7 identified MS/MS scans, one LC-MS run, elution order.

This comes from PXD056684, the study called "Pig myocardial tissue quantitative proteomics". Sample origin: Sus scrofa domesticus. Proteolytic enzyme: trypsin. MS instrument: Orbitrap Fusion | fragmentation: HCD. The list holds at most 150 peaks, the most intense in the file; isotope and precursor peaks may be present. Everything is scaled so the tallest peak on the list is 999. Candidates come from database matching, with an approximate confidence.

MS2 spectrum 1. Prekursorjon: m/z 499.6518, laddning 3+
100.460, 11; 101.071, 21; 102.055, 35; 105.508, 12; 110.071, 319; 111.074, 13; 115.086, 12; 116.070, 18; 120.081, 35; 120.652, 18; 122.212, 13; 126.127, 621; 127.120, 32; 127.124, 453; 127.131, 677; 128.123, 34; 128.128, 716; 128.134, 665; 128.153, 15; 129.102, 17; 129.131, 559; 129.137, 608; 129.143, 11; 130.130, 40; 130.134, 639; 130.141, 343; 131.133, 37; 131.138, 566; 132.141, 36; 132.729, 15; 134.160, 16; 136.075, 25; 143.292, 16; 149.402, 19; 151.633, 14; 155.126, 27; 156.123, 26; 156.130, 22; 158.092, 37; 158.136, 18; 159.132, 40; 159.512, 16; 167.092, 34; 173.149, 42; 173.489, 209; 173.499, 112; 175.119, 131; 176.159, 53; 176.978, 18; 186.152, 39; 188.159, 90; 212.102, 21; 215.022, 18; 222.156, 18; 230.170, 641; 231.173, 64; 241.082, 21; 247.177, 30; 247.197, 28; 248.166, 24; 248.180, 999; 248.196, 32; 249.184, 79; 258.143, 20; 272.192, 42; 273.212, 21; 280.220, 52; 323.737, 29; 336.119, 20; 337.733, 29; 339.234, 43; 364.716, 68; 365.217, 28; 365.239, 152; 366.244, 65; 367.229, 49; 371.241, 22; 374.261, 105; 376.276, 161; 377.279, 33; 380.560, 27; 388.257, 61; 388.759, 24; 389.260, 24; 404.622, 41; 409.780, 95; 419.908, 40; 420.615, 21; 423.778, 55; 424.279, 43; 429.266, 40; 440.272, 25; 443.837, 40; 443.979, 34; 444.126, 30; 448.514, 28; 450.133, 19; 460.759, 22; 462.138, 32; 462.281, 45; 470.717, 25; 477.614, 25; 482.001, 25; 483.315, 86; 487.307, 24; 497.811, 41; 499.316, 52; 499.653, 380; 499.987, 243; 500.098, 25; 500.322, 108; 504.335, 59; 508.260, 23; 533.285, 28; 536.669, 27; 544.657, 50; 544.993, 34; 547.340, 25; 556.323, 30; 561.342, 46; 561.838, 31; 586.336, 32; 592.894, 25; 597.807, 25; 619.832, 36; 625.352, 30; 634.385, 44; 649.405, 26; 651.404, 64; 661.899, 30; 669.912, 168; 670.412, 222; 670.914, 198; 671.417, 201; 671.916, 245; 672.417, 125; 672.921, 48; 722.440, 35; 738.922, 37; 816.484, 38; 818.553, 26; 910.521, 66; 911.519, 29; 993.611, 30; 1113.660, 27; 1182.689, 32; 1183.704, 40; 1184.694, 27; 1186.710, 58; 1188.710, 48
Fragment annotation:
101.071 → Imm-Q
120.081 → Imm-F
126.127 → tag reporter
127.120 → tag reporter
127.124 → tag reporter
127.131 → tag reporter
128.123 → tag reporter
128.128 → tag reporter
128.134 → tag reporter
129.131 → tag reporter
129.137 → tag reporter
129.143 → tag reporter
130.130 → tag reporter
130.134 → tag reporter
130.141 → tag reporter
131.133 → tag reporter
131.138 → tag reporter
132.141 → tag reporter isotope
230.170 → intact tag
231.173 → intact tag isotope
337.733 → b2++
376.276 → y1+
377.279 → y1+ isotope
388.257 → b3++
388.759 → b3++ isotope
389.260 → b3++ 2nd isotope
423.778 → b4++
424.279 → b4++ isotope
487.307 → y2-NH3+
499.653 → p+++
499.987 → p+++ isotope
500.322 → p+++ 2nd isotope
504.335 → y2+
561.342 → b6++
651.404 → y3+
722.440 → y4+
910.521 → y6+
911.519 → y6+ isotope
993.611 → b5+
Candidate peptides: {"[TMT6plex]-K[TMT6plex]STAFQK[TMT6plex]": 0.90}
Residues the ladder does not order: none

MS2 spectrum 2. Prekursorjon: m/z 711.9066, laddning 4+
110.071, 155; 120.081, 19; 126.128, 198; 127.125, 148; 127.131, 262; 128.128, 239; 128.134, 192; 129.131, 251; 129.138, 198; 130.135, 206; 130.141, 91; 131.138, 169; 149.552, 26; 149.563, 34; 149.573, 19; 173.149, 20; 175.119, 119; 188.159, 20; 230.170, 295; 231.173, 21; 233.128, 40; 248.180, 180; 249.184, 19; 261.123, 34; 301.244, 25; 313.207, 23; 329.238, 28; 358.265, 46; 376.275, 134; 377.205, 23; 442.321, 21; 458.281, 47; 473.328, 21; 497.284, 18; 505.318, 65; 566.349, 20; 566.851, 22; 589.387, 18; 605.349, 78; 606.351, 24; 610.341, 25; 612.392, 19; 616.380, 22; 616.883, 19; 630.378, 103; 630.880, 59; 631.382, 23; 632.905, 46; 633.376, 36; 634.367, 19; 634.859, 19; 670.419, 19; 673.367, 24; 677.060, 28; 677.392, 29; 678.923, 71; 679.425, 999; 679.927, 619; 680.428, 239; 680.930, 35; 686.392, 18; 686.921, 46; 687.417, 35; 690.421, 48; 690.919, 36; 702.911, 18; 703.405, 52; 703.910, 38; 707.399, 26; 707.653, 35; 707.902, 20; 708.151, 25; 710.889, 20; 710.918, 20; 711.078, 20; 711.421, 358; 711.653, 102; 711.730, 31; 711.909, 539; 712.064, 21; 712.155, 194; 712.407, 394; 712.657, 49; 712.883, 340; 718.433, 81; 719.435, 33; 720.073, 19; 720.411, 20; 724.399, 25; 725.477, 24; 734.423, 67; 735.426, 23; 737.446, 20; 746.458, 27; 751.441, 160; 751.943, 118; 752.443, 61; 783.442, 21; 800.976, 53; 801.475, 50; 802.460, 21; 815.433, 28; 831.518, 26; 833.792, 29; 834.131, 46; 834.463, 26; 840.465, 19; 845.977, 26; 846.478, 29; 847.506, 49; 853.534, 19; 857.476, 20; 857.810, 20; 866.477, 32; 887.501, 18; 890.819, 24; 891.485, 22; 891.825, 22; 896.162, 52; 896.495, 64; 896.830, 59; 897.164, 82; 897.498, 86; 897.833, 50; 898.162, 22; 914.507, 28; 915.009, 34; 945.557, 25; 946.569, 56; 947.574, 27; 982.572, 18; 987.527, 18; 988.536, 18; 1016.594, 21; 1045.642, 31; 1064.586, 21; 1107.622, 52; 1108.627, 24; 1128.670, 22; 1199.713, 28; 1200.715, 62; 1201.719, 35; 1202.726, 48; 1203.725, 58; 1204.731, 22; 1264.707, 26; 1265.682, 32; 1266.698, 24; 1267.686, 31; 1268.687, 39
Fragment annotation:
110.071 → Imm-H
126.128 → tag reporter
127.125 → tag reporter
127.131 → tag reporter
128.128 → tag reporter
128.134 → tag reporter
129.131 → tag reporter
129.138 → tag reporter
130.135 → tag reporter
130.141 → tag reporter
131.138 → tag reporter
230.170 → intact tag
231.173 → intact tag isotope
358.265 → y1-H2O+
376.275 → y1+
505.318 → y2+
566.349 → b6++
566.851 → b6++ isotope
630.378 → b7++
630.880 → b7++ isotope
631.382 → b7++ 2nd isotope
633.376 → y3+
686.921 → b8++
687.417 → b8++ isotope
707.653 → p-NH3++++
707.902 → p-NH3++++ isotope
708.151 → p-NH3++++ 2nd isotope
711.909 → p++++
712.155 → p++++ isotope
712.407 → p++++ 2nd isotope
712.657 → p++++ 3rd isotope
734.423 → y4+
735.426 → y4+ isotope
751.441 → b9++
751.943 → b9++ isotope
752.443 → b9++ 2nd isotope
800.976 → b10++
801.475 → b10++ isotope
847.506 → y5+
857.476 → y12++
1107.622 → y7+
1108.627 → y7+ isotope
Candidate peptides: {"[TMT6plex]-YK[TMT6plex]PAVNQIEVHPYLTQEK[TMT6plex]": 0.90}
Residues the ladder does not order: Y1-N6, P12-Y13

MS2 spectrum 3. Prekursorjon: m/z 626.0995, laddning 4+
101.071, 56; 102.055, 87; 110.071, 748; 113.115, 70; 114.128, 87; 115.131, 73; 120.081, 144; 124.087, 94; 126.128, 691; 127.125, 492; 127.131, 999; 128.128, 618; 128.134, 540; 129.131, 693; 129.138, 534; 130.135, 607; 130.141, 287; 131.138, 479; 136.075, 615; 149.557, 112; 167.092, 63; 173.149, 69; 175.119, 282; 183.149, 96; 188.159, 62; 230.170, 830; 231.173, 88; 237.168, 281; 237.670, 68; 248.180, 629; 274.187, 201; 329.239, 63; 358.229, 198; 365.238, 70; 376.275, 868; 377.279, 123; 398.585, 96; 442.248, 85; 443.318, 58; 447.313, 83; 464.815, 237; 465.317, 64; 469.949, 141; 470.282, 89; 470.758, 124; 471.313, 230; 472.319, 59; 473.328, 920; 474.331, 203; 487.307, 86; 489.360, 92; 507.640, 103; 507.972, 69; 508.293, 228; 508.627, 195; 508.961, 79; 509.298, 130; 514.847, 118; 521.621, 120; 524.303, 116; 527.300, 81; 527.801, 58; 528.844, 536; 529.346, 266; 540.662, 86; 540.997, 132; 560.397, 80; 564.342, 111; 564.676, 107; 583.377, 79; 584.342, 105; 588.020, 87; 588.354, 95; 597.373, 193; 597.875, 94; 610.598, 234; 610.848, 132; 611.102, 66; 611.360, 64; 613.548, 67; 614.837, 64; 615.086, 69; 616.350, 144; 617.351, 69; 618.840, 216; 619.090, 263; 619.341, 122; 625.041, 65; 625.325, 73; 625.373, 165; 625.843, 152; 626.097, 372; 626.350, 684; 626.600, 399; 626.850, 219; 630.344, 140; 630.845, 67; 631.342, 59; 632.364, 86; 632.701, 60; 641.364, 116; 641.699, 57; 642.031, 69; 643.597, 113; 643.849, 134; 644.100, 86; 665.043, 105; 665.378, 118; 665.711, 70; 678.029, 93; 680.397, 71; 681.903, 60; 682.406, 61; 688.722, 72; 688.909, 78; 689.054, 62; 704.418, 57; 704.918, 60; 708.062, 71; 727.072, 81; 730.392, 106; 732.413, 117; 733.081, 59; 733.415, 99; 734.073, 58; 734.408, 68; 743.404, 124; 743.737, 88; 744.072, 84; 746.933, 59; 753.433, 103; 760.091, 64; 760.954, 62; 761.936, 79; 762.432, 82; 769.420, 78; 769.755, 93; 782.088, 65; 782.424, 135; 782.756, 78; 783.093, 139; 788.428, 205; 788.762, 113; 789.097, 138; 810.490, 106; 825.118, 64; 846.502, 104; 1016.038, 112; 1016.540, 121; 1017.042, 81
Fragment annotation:
101.071 → Imm-Q
102.055 → Imm-E
120.081 → Imm-F
126.128 → tag reporter
127.125 → tag reporter
127.131 → tag reporter
128.128 → tag reporter
128.134 → tag reporter
129.131 → tag reporter
129.138 → tag reporter
130.135 → tag reporter
130.141 → tag reporter
131.138 → tag reporter
175.119 → y1+
230.170 → intact tag
231.173 → intact tag isotope
274.187 → y2+
358.229 → b1+
443.318 → a2+
471.313 → b2+
472.319 → b2+ isotope
521.621 → y11+++
524.303 → y7++
626.097 → p++++
626.350 → p++++ isotope
626.600 → p++++ 2nd isotope
626.850 → p++++ 3rd isotope
630.344 → y9++
630.845 → y9++ isotope
631.342 → y9++ 2nd isotope
743.404 → b15+++
743.737 → b15+++ isotope
744.072 → b15+++ 2nd isotope
810.490 → b5+
1016.038 → y15++
1016.540 → y15++ isotope
1017.042 → y15++ 2nd isotope
Candidate peptides: {"[TMT6plex]-QIPLEEFRPDSAK[TMT6plex]EEVR": 0.90}
Residues the ladder does not order: P3-E5, F7-R8, P9-D10, S11-E15

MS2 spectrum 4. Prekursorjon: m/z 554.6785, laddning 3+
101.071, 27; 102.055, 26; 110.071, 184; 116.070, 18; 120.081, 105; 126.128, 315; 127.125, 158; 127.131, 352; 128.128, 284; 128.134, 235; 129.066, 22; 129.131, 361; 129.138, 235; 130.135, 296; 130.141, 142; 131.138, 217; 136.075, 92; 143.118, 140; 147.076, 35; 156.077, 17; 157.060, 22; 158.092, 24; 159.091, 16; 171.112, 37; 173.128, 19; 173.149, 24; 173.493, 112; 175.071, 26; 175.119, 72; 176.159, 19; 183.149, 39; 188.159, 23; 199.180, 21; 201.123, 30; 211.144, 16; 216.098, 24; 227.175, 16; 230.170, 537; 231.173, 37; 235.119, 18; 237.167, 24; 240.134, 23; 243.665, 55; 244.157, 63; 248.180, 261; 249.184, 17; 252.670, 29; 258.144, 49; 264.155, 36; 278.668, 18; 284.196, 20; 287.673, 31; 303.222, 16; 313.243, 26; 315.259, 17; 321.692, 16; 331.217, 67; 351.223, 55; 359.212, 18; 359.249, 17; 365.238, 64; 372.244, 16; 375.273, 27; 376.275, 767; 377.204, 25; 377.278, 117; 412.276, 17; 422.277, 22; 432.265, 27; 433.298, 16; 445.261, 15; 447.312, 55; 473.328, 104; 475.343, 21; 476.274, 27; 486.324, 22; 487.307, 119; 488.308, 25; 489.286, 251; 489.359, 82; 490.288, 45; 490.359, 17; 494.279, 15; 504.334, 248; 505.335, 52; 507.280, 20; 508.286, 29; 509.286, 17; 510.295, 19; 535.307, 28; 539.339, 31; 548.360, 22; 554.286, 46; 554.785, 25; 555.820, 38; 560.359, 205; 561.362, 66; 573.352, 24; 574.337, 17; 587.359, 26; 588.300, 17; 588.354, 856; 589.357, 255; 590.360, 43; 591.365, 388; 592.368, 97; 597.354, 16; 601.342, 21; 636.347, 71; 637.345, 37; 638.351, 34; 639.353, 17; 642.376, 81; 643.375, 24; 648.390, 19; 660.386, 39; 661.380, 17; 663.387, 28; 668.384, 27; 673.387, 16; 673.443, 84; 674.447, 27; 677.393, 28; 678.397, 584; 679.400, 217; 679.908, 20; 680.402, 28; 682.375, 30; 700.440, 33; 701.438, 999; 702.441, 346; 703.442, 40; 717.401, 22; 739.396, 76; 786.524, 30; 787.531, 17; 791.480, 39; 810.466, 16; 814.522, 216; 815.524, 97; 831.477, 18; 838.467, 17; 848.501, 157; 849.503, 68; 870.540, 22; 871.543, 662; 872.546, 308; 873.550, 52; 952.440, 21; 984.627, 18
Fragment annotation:
101.071 → Imm-Q
126.128 → tag reporter
127.125 → tag reporter
127.131 → tag reporter
128.128 → tag reporter
128.134 → tag reporter
129.131 → tag reporter
129.138 → tag reporter
130.135 → tag reporter
130.141 → tag reporter
131.138 → tag reporter
143.118 → LG-CO internal
147.076 → SS-CO internal
157.060 → SS-H2O internal
171.112 → LG internal
173.128 → IS-CO internal
175.071 → SS internal
199.180 → LL-CO internal
201.123 → IS internal
216.098 → SQ internal
227.175 → LL internal
230.170 → intact tag
231.173 → intact tag isotope
240.134 → TGV-H2O internal
244.157 → y2-NH3++
252.670 → y2++
258.144 → TGV internal
284.196 → LLG internal
287.673 → y3-NH3++
303.222 → a1+
331.217 → b1+
359.249 → y1-NH3+
376.275 → y1+
377.278 → y1+ isotope
432.265 → b2+
486.324 → y2-H2O+
487.307 → y2-NH3+
488.308 → y2-NH3+ isotope
489.286 → b3+
490.288 → b3+ isotope
504.334 → y2+
505.335 → y2+ isotope
560.359 → a4+
561.362 → a4+ isotope
573.352 → y3-H2O+
574.337 → y3-NH3+
588.354 → b4+
589.357 → b4+ isotope
590.360 → b4+ 2nd isotope
591.365 → y3+
592.368 → y3+ isotope
660.386 → y4-H2O+
673.443 → a5+
674.447 → a5+ isotope
678.397 → y4+
679.400 → y4+ isotope
680.402 → y4+ 2nd isotope
701.438 → b5+
702.441 → b5+ isotope
703.442 → b5+ 2nd isotope
786.524 → a6+
787.531 → a6+ isotope
791.480 → y5+
814.522 → b6+
815.524 → b6+ isotope
831.477 → y6-NH3+
848.501 → y6+
849.503 → y6+ isotope
871.543 → b7+
872.546 → b7+ isotope
873.550 → b7+ 2nd isotope
984.627 → b8+
Candidate peptides: {"[TMT6plex]-TTGVLLGISSQK[TMT6plex]": 0.99}
Residues the ladder does not order: none

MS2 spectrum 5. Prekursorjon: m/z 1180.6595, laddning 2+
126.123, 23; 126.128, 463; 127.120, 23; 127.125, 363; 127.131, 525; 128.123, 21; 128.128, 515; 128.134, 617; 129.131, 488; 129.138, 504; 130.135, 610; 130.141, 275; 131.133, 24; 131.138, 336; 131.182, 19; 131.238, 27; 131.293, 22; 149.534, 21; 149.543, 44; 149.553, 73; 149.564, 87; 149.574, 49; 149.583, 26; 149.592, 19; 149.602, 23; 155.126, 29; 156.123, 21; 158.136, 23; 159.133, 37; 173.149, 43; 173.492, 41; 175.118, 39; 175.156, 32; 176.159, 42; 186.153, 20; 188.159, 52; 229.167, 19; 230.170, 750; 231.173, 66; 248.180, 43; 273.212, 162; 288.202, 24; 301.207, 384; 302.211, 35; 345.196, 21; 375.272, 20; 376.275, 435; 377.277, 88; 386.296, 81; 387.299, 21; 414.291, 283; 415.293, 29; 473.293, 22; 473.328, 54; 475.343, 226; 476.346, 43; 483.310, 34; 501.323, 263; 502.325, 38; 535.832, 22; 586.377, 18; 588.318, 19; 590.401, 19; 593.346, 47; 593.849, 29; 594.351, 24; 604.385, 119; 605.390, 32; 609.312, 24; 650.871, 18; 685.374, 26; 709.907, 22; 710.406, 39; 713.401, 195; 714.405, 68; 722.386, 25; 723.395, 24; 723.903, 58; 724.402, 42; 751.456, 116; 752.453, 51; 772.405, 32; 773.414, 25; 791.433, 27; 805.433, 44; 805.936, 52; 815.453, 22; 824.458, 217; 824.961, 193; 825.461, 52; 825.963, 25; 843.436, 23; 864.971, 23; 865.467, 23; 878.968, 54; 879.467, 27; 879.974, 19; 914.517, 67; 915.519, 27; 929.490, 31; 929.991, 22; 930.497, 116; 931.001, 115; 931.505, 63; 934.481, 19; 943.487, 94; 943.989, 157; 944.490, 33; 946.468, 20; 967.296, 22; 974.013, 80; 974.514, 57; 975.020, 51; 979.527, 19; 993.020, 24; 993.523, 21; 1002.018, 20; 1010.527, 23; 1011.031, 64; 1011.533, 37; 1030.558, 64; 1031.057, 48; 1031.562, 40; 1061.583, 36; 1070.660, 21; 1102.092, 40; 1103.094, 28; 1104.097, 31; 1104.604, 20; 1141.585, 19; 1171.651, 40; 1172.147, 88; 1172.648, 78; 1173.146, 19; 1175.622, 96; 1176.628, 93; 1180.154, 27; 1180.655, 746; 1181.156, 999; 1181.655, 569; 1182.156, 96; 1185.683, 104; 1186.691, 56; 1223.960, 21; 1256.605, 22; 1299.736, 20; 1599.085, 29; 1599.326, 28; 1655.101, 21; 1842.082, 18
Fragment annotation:
126.123 → tag reporter
126.128 → tag reporter
127.120 → tag reporter
127.125 → tag reporter
127.131 → tag reporter
128.123 → tag reporter
128.128 → tag reporter
128.134 → tag reporter
129.131 → tag reporter
129.138 → tag reporter
130.135 → tag reporter
130.141 → tag reporter
131.133 → tag reporter
131.138 → tag reporter
230.170 → intact tag
231.173 → intact tag isotope
273.212 → a1+
301.207 → b1+
302.211 → b1+ isotope
376.275 → y1+
377.277 → y1+ isotope
386.296 → a2+
387.299 → a2+ isotope
414.291 → b2+
415.293 → b2+ isotope
473.293 → DK[TMT6plex] internal
473.328 → a3+
475.343 → y2+
476.346 → y2+ isotope
483.310 → b3-H2O+
501.323 → b3+
502.325 → b3+ isotope
586.377 → y3-H2O+
588.318 → y7++
593.346 → b7++
593.849 → b7++ isotope
594.351 → b7++ 2nd isotope
604.385 → y3+
605.390 → y3+ isotope
685.374 → PDK[TMT6plex]D internal
713.401 → b5+
714.405 → b5+ isotope
723.903 → b9++
724.402 → b9++ isotope
751.456 → y4+
752.453 → y4+ isotope
805.433 → b10++
805.936 → b10++ isotope
815.453 → y9-H2O++
824.458 → y9++
824.961 → y9++ isotope
825.461 → y9++ 2nd isotope
825.963 → y9++ 3rd isotope
878.968 → b11++
879.467 → b11++ isotope
879.974 → b11++ 2nd isotope
914.517 → y5+
915.519 → y5+ isotope
930.497 → y11++
931.001 → y11++ isotope
931.505 → y11++ 2nd isotope
934.481 → b12-H2O++
943.487 → b12++
943.989 → b12++ isotope
944.490 → b12++ 2nd isotope
974.013 → y12++
974.514 → y12++ isotope
975.020 → y12++ 2nd isotope
993.020 → b13++
993.523 → b13++ isotope
1030.558 → y13++
1031.057 → y13++ isotope
1031.562 → y13++ 2nd isotope
1061.583 → y6+
1070.660 → b6+
1171.651 → p-H2O++
1172.147 → p-NH3++
1172.648 → p-NH3++ isotope
1173.146 → p-NH3++ 2nd isotope
1175.622 → y7+
1176.628 → y7+ isotope
1180.655 → p++
1181.156 → p++ isotope
1181.655 → p++ 2nd isotope
1182.156 → p++ 3rd isotope
1185.683 → b7+
1186.691 → b7+ isotope
1299.736 → b8+
Candidate peptides: {"[TMT6plex]-AISPDK[TMT6plex]DNFYFEVK[TMT6plex]": 0.99}
Residues the ladder does not order: P4-D5

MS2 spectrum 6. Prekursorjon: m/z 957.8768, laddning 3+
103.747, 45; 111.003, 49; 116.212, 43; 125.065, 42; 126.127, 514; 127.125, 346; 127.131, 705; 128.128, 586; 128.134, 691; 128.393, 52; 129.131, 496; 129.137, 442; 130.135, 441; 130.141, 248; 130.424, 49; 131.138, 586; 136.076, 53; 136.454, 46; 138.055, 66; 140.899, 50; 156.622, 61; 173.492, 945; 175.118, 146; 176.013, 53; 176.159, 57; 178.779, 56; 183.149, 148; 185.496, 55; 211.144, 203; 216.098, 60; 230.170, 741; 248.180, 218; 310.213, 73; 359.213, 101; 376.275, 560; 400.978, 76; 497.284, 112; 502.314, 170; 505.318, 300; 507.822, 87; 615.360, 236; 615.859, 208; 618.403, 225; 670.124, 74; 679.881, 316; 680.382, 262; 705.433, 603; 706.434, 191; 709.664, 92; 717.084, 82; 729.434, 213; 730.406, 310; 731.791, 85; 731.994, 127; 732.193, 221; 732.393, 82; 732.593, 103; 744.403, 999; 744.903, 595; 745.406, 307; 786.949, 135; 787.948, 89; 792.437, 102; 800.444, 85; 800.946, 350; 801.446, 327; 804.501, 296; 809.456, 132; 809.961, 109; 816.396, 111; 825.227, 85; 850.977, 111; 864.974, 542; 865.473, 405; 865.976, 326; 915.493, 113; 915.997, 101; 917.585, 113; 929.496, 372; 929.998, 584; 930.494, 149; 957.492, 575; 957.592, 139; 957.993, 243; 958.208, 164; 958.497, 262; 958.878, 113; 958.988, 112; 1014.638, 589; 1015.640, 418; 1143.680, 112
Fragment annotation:
126.127 → tag reporter
127.125 → tag reporter
127.131 → tag reporter
128.128 → tag reporter
128.134 → tag reporter
129.131 → tag reporter
129.137 → tag reporter
130.135 → tag reporter
130.141 → tag reporter
131.138 → tag reporter
183.149 → PL-CO internal
211.144 → PL internal
230.170 → intact tag
310.213 → PLV internal
359.213 → b1+
376.275 → y1+
502.314 → b5++
505.318 → y2+
507.822 → y7++
615.360 → b7++
615.859 → b7++ isotope
618.403 → y3+
679.881 → b8++
680.382 → b8++ isotope
705.433 → y4+
706.434 → y4+ isotope
744.403 → b9++
744.903 → b9++ isotope
745.406 → b9++ 2nd isotope
792.437 → b10-NH3++
800.946 → b10++
801.446 → b10++ isotope
804.501 → y5+
864.974 → b11++
865.473 → b11++ isotope
865.976 → b11++ 2nd isotope
917.585 → y6+
929.496 → b12++
929.998 → b12++ isotope
930.494 → b12++ 2nd isotope
1014.638 → y7+
1015.640 → y7+ isotope
1143.680 → y8+
Candidate peptides: {"[TMT6plex]-ESLK[TMT6plex]SPEEEIQEPLVSLEK[TMT6plex]": 0.99}
Residues the ladder does not order: S2-S5, P6-E7

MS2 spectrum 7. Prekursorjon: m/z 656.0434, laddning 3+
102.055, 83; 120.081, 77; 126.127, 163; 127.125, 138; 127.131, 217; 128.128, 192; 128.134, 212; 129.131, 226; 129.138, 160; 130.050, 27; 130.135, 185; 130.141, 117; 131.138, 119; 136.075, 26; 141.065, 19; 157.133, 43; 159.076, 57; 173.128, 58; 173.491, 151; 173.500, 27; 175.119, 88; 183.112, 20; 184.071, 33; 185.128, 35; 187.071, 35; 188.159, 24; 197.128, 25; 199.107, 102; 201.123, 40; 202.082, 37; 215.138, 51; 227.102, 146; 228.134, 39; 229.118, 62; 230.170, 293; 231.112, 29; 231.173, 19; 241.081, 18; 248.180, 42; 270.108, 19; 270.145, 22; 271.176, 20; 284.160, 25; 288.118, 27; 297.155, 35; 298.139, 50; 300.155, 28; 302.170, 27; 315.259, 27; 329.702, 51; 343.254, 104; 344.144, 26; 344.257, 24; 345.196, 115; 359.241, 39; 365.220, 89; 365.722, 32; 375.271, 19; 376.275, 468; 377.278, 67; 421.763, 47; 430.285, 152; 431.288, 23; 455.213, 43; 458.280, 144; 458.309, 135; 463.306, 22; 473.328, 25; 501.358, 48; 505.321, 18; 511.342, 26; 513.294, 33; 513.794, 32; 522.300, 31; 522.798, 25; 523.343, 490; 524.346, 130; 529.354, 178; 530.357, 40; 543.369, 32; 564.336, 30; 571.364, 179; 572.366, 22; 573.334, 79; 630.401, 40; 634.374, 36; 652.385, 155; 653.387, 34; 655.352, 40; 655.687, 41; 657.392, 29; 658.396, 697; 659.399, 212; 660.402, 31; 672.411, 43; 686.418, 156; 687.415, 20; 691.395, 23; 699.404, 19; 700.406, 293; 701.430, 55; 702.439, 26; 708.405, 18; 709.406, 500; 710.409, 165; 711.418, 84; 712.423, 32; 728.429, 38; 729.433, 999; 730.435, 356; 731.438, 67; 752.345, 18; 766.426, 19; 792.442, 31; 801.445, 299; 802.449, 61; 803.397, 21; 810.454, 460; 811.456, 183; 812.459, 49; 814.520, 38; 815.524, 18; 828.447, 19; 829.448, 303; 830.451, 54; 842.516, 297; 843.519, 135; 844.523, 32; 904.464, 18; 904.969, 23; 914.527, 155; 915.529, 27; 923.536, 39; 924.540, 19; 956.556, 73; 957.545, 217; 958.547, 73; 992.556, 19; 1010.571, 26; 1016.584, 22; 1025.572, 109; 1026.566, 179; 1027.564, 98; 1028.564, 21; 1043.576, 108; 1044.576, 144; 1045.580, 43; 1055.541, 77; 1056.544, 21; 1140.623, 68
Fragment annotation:
102.055 → Imm-E
120.081 → Imm-F
126.127 → tag reporter
127.125 → tag reporter
127.131 → tag reporter
128.128 → tag reporter
128.134 → tag reporter
129.131 → tag reporter
129.138 → tag reporter
130.135 → tag reporter
130.141 → tag reporter
131.138 → tag reporter
141.065 → TG-H2O internal
157.133 → AL-CO internal
159.076 → TG internal
173.128 → SL-CO internal
183.112 → SL-H2O internal
184.071 → NS-H2O internal
185.128 → AL internal
187.071 → GE internal
197.128 → LT-H2O internal
201.123 → SL internal
202.082 → NS internal
215.138 → LT internal
228.134 → LN internal
229.118 → VE internal
230.170 → intact tag
231.173 → intact tag isotope
270.108 → TGE-H2O internal
284.160 → SLT-H2O internal
288.118 → TGE internal
300.155 → VEA internal
302.170 → SLT internal
315.259 → a1+
343.254 → b1+
344.257 → b1+ isotope
376.275 → y1+
377.278 → y1+ isotope
430.285 → b2+
431.288 → b2+ isotope
501.358 → a3+
511.342 → b3-H2O+
523.343 → y2+
524.346 → y2+ isotope
529.354 → b3+
530.357 → b3+ isotope
630.401 → a4+
634.374 → y3-H2O+
652.385 → y3+
653.387 → y3+ isotope
658.396 → b4+
659.399 → b4+ isotope
660.402 → b4+ 2nd isotope
691.395 → y4-H2O+
709.406 → y4+
710.409 → y4+ isotope
711.418 → y4+ 2nd isotope
712.423 → y4+ 3rd isotope
729.433 → b5+
730.435 → b5+ isotope
731.438 → b5+ 2nd isotope
792.442 → y5-H2O+
810.454 → y5+
811.456 → y5+ isotope
812.459 → y5+ 2nd isotope
814.520 → a6+
815.524 → a6+ isotope
842.516 → b6+
843.519 → b6+ isotope
844.523 → b6+ 2nd isotope
923.536 → y6+
924.540 → y6+ isotope
956.556 → b7+
992.556 → y7-H2O+
1010.571 → y7+
1025.572 → b8-H2O+
1026.566 → b8-NH3+
1027.564 → b8-NH3+ isotope
1028.564 → b8-NH3+ 2nd isotope
Candidate peptides: {"[TMT6plex]-LSVEALNSLTGEFK[TMT6plex]": 0.90}
Residues the ladder does not order: none
Probable co-eluting peptide: [TMT6plex]-DILEEPEIDLDVALR (3+, m/z 657.03): y1+ 175.119, y3+ 359.241, b2+ 458.280, y4+ 458.309, b3+ 571.364, y5+ 573.334, y6+ 686.418, b4+ 700.406, y7+ 801.445, b5+ 829.448, y8+ 914.527, y9+ 1043.576, b7+ 1055.541, y10+ 1140.623